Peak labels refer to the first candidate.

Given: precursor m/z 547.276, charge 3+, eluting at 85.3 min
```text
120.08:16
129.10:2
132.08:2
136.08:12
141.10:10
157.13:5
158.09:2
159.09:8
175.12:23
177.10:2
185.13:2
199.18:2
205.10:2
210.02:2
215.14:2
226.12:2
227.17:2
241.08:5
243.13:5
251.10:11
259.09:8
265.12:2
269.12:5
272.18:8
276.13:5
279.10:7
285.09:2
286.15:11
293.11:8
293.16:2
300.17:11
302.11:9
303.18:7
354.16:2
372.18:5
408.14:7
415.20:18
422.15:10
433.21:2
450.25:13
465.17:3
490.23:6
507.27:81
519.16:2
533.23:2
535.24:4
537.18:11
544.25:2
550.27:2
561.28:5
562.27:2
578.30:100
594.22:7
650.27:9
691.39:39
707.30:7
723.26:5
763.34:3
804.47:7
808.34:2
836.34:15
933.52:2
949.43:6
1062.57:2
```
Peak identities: 175.12 -> y_1 +R, 303.18 -> y_2 +Q, 450.25 -> y_3 +F, 507.27 -> y_4 +G, 578.30 -> y_5 +A, 691.39 -> y_6 +L, 804.47 -> y_7 +L, 933.52 -> y_8 +E, 300.17 -> b_2 +IW, 415.20 -> b_3 +D, 707.30 -> b_5 +YE, 836.34 -> b_6 +E, 949.43 -> b_7 +L, 158.09 -> y_1-NH3, 286.15 -> y_2-NH3, 433.21 -> y_3-NH3, 561.28 -> y_5-NH3, 272.18 -> a_2, 808.34 -> a_6, 157.13 -> int LA-CO, 177.10 -> int GF-CO, 185.13 -> int LA, 199.18 -> int LL-CO, 205.10 -> int GF, 215.14 -> int EL-CO, 227.17 -> int LL, 241.08 -> int EE-H2O, 243.13 -> int EL, 251.10 -> int DY-CO, 259.09 -> int EE, 265.12 -> int YE-CO, 276.13 -> int FQ, 279.10 -> int DY, 293.11 -> int YE, 302.11 -> int WD, 354.16 -> int EEL-H2O, 372.18 -> int EEL, 408.14 -> int DYE, 422.15 -> int YEE, 465.17 -> int WDY, 535.24 -> int YEEL, 537.18 -> int DYEE, 594.22 -> int WDYE, 120.08 -> imm. F, 136.08 -> imm. Y, 159.09 -> imm. W
Possible sequences:
1) IWDYEELLAGFQR | 99%
PTMs: none
Theoretical neutral mass: 1638.8042 Da
Explained intensity: 90%
Cleavages seen: 10 of 12
From protein: Asparagine--tRNA ligase, cytoplasmic (DPMN_115453, A0A9D4QSH3)
Species: Dreissena polymorpha
Observed mass: 1638.806 Da
Order not fixed by the main ion series: I1-W2, Y4-E5

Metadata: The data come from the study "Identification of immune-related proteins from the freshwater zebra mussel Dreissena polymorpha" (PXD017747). The material is from Dreissena polymorpha. For digestion, trypsin was used. The measurements were made on Q Exactive HF.